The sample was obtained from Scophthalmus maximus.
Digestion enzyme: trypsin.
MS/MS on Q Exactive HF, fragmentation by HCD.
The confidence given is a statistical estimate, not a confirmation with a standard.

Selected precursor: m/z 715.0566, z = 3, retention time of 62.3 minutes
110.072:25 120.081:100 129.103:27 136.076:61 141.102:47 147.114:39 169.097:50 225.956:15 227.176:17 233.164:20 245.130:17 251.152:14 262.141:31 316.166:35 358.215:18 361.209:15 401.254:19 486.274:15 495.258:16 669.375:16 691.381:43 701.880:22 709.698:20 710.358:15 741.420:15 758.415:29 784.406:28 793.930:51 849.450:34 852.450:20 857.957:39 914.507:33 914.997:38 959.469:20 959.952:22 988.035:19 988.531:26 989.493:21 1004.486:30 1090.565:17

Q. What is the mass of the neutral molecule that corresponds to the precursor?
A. 2142.148 Da. Working: subtract the proton mass 1.00728 from the m/z, then multiply by 3.

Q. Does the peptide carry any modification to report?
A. No.

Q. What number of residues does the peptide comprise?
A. A total of 19 residues.

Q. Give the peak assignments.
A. [(110.07, "Imm-H"), (120.08, "Imm-F"), (129.10, "y1-H2O"), (136.08, "Imm-Y"), (141.10, "a2"), (147.11, "y1"), (169.10, "b2"), (245.13, "internal PF"), (262.14, "y2"), (316.17, "b3"), (358.22, "internal PFL"), (361.21, "y3"), (486.27, "internal PFLQ"), (495.26, "y8^2+"), (691.38, "y18^3+"), (701.88, "y12^2+"), (741.42, "b7"), (758.42, "y13^2+"), (793.93, "y14^2+"), (849.45, "y15-NH3^2+"), (852.45, "y7"), (857.96, "y15^2+"), (914.51, "y16^2+"), (988.04, "y17^2+"), (988.53, "y17^2+ isotope"), (989.49, "y8"), (1090.57, "y9")]

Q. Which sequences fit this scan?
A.
1. APFLQALALQTHYNTLVDK, 0.99